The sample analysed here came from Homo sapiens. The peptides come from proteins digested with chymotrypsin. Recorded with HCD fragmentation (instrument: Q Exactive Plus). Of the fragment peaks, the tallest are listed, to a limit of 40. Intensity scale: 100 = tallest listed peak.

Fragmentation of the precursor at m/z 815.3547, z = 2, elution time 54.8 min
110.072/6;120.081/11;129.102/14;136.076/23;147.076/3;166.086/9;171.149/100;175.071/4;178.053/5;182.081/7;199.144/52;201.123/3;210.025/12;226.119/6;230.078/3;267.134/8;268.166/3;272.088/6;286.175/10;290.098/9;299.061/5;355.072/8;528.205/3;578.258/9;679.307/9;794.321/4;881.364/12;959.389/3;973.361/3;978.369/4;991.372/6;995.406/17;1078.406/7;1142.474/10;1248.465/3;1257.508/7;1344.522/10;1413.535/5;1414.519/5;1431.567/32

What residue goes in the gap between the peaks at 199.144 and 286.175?
The difference is 87.031, which corresponds to serine (S), residue mass 87.032.

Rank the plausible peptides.
  VVSSDFNSDTHSSTF: secure

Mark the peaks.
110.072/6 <Imm-H>;120.081/11 <Imm-F>;129.102/14 <?>;136.076/23 <?>;147.076/3 <SS-CO internal>;166.086/9 <y(1)>;171.149/100 <a(2)>;175.071/4 <SS internal>;178.053/5 <?>;182.081/7 <?>;199.144/52 <b(2)>;201.123/3 <?>;210.025/12 <?>;226.119/6 <?>;230.078/3 <?>;267.134/8 <y(2)>;268.166/3 <b(3)-H2O>;272.088/6 <SSD-H2O internal>;286.175/10 <b(3)>;290.098/9 <SSD internal>;299.061/5 <?>;355.072/8 <?>;528.205/3 <?>;578.258/9 <y(5)>;679.307/9 <y(6)>;794.321/4 <?>;881.364/12 <y(8)>;959.389/3 <?>;973.361/3 <?>;978.369/4 <?>;991.372/6 <?>;995.406/17 <y(9)>;1078.406/7 <?>;1142.474/10 <y(10)>;1248.465/3 <?>;1257.508/7 <y(11)>;1344.522/10 <?>;1413.535/5 <?>;1414.519/5 <?>;1431.567/32 <y(13)>

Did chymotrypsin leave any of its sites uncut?
Missed after F6; count 1.